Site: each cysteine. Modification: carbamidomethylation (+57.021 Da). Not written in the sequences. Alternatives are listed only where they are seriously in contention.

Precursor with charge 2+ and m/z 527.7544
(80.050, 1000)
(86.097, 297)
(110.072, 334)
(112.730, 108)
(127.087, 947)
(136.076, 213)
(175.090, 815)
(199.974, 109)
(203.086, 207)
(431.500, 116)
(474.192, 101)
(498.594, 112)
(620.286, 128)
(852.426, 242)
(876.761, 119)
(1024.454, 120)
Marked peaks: 852.426 is y6 | 203.086 is b2 +AM | 175.090 is a2 | 86.097 is immonium L/I | 110.072 is immonium H | 136.076 is immonium Y
Candidate peptides:
* AMYEYHLK, probability 0.60

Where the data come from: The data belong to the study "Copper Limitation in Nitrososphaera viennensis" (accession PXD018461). Organism: Nitrososphaera viennensis EN76. Sample conditions: strain: EN76; material: cells; treatment: copper limitation (TETA chelator); time: 13 days; extract: TRIzol protein extract. The protease used was trypsin. Measured on Q Exactive Plus. Where isotope peaks gave a fragment's charge, it was converted to its singly charged m/z.